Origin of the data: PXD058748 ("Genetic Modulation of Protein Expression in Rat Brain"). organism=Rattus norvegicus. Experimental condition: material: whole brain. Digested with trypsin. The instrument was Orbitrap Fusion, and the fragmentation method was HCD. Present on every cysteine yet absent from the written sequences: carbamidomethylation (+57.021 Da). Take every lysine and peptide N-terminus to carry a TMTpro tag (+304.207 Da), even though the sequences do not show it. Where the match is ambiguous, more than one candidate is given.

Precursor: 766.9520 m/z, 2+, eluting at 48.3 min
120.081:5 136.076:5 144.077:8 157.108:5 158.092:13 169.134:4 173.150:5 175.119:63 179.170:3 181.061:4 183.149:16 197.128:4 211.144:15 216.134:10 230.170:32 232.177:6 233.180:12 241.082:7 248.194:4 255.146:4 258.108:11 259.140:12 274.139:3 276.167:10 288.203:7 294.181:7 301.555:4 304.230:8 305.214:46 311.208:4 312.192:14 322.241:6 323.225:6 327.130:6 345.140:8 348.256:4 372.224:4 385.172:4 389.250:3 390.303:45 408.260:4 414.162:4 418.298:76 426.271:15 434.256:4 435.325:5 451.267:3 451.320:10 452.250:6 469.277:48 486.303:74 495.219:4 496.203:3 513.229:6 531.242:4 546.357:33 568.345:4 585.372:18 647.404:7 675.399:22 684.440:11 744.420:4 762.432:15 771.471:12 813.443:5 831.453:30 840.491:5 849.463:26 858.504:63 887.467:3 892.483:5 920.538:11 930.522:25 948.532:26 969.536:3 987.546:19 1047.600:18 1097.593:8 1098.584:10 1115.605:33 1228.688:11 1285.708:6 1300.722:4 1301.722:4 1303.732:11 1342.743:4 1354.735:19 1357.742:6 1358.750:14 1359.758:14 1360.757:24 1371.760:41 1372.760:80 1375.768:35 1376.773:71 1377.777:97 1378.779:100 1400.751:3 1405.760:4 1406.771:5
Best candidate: LQESSVVPLTR (very strong, 99%)
PTMs: only the fixed ones; Molecular formula: C61[13C]7H118N16[15N]2O21; Precursor error: -0.0 ppm; Share of listed intensity explained: 53%; Bonds covered: 10 of 10
Fragment assignments:
ion	m/z
b1	418.298
y4	486.303
y8	858.504
y1	175.119
y4-NH3	469.277
whole tag	305.214
a1	390.303
y10	1115.605
b2	546.357
b5-H2O	831.453
b5	849.463
b6	948.532
b6-H2O	930.522
b3	675.399
y9	987.546
y5	585.372
b7	1047.600
internal-PL-CO	183.149
b4	762.432
internal-PL	211.144
internal-PLT	312.192
y1-NH3	158.092
y2-NH3	259.140
y7	771.471
y6	684.440
internal-QE	258.108
a6	920.538
y2	276.167
y10-NH3	1098.584
internal-QES	345.140
y10-H2O	1097.593
internal-PLT-H2O	294.181
a3	647.404
internal-QES-H2O	327.130
y8-H2O	840.491
y1-H2O	157.108
y5-NH3	568.345
b4-H2O	744.420
internal-VP-CO	169.134
y3-NH3	372.224
internal-VP	197.128
internal-SSV	274.139
y3	389.250
y9-H2O	969.536